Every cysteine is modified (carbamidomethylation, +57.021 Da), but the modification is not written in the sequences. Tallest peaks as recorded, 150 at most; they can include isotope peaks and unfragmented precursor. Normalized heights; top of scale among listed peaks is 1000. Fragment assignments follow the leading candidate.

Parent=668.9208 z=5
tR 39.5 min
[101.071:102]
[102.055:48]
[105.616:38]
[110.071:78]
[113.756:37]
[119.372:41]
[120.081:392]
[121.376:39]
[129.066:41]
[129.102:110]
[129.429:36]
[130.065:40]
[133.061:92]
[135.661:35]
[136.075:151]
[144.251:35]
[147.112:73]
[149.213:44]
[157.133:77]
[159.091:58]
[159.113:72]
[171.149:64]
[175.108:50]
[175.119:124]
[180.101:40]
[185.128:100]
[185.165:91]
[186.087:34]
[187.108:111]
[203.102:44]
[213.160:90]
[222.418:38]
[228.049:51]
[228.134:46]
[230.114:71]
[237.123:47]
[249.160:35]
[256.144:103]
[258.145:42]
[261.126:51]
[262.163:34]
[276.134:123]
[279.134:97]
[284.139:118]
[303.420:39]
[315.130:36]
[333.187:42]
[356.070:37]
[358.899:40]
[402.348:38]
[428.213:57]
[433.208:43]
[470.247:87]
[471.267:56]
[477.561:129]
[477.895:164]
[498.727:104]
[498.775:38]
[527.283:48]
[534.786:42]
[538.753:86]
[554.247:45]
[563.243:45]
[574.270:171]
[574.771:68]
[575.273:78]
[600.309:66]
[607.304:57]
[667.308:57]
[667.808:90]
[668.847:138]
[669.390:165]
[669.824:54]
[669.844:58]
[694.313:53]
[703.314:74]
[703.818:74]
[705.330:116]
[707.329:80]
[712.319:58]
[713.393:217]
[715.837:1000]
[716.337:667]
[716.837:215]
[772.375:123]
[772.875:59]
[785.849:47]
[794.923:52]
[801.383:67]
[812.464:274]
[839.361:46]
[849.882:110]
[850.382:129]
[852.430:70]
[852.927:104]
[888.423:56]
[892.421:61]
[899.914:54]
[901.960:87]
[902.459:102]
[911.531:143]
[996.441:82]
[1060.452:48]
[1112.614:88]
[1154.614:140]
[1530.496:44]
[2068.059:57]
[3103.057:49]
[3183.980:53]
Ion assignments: 175.119 [y1 +R], 333.187 [y3 +SA], 470.247 [y4 +H], 607.304 [y5 +H], 801.383 [y7 +GH], 888.423 [y8 +S], 538.753 [y10²⁺ +TS], 574.270 [y11²⁺ +A], 667.308 [y12²⁺ +W], 715.837 [y13²⁺ +P], 477.561 [y13³⁺], 772.375 [y14²⁺ +L], 187.108 [b2 +VS], 712.319 [b14²⁺], 785.849 [b15²⁺ +F], 849.882 [b16²⁺ +Q], 707.329 [y13-NH3²⁺], 703.314 [b14-H2O²⁺], 159.113 [a2], 433.208 [int. PSTF], 101.071 [imm. Q], 102.055 [imm. E], 110.071 [imm. H], 120.081 [imm. F], 159.091 [imm. W], 477.895 [y13³⁺ isotope], 574.771 [y11²⁺ isotope], 575.273 [y11²⁺ 2nd isotope], 667.808 [y12²⁺ isotope], 703.818 [b14-H2O²⁺ isotope], 716.337 [y13²⁺ isotope], 716.837 [y13²⁺ 2nd isotope], 772.875 [y14²⁺ isotope], 850.382 [b16²⁺ isotope]
Peptide call: VSESDTVAHPDPSTFQVLPWATSSGHHHSAR
Probability correct: 99%
Could also be: -
PTMs: none
Chemical formula: C145H214N44O48
Calculated mass: 3339.5657 Da
Precursor error: +0.6 ppm
Share of listed intensity explained: 48%
Protein: Glutamine synthetase (glnA2, P9WN37)
Organism: Mycobacterium tuberculosis
Measured neutral mass: 3339.568 Da
Order taken from the database: V1-S2, E3-T14, T22-S23, G25-H26, S29-A30

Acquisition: The study covers Homo sapiens and Mycobacterium tuberculosis H37Rv. EBC lyophilised; 35 µg protein in 5% SDS, TCEP/chloroacetamide, S-Trap trypsin digestion; nanoLC C18 50 cm, 60 min gradient, Q Exactive HF-X DDA top12 HCD; Mascot search against human and M. tuberculosis H37Rv. Experimental condition: material: exhaled breath condensate; extract: total protein, trypsin digest. Proteins were cut into peptides with trypsin. Spectra from Q Exactive HF-X.